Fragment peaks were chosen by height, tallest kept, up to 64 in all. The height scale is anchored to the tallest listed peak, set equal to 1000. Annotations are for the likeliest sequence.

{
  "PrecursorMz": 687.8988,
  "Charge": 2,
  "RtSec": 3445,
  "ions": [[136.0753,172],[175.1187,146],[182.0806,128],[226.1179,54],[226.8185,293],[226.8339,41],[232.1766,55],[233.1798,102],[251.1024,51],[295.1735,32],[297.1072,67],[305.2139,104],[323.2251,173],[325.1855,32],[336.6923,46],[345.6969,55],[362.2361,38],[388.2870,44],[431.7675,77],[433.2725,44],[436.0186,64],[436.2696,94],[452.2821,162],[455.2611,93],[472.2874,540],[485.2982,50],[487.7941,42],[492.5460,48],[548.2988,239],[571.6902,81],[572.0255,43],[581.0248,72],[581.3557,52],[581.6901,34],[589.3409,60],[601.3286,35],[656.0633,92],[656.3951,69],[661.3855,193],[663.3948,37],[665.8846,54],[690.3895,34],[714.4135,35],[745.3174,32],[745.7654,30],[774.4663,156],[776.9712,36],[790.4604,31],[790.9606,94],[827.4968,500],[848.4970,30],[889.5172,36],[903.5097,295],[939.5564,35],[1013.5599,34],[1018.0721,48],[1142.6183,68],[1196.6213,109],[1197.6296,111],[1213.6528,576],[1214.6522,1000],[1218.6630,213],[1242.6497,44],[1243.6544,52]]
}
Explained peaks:
175.1187 y1 +R
472.2874 y4 +PTV
601.3286 y5 +E
714.4135 y6 +I
827.4968 y7 +L
1013.5599 y9 +AD
362.2361 b1 +[TMTpro]-G
433.2725 b2 +A
548.2988 b3 +D
661.3855 b4 +L
774.4663 b5 +I
903.5097 b6 +E
455.2611 y4-NH3
305.2139 whole tag
Plausible peptides:
#1 [TMTpro]-GADLIEPTVR: near certain, 99%
Precursor mass error: -0.6 ppm
Explained intensity: 33%
Residues whose order the peaks leave open: P7-V9

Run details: The protein sample was treated with trypsin for digestion. Instrument: Orbitrap Fusion Lumos.